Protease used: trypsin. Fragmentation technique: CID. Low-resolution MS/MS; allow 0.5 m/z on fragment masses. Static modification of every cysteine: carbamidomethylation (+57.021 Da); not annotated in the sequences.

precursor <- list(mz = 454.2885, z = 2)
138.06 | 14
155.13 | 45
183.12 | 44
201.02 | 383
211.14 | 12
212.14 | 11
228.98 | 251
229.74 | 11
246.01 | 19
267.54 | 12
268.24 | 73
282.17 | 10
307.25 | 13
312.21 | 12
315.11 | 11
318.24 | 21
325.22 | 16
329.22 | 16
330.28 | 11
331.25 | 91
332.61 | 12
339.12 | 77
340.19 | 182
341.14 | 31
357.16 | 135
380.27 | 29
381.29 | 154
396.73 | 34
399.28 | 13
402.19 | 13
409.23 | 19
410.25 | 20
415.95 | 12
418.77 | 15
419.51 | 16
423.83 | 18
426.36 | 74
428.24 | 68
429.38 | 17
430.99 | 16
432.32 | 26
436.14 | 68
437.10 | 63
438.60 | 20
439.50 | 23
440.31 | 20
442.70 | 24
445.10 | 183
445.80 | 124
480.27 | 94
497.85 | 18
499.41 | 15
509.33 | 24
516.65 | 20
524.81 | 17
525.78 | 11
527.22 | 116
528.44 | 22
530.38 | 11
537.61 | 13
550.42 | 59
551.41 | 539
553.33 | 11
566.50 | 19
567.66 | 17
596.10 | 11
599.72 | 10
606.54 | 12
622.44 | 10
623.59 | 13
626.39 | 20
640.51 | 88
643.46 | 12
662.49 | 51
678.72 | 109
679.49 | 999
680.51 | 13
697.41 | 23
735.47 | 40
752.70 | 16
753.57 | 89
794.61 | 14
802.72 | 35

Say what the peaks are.
155.13 = y1, 201.02 = a2, 228.98 = b2, 268.24 = y2, 339.12 = b3-H2O, 340.19 = b3-NH3, 357.16 = b3, 381.29 = y3, 428.24 = b4, 429.38 = b4 iso1, 445.10 = p-H2O++, 480.27 = y4, 509.33 = b5-H2O, 527.22 = b5, 551.41 = y5, 640.51 = b6, 662.49 = y6-NH3, 679.49 = y6, 680.51 = y6 iso1, 735.47 = b7-H2O, 753.57 = b7

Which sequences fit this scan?
DLQAVILK(+8) [almost certain]

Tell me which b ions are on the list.
b2, b3, b4, b5, b6 and b7.

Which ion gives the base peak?
For m/z 679.49, the assignment is y6: the last 6 residues (QAVILK), charge 1+.

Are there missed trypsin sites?
No missed cleavages.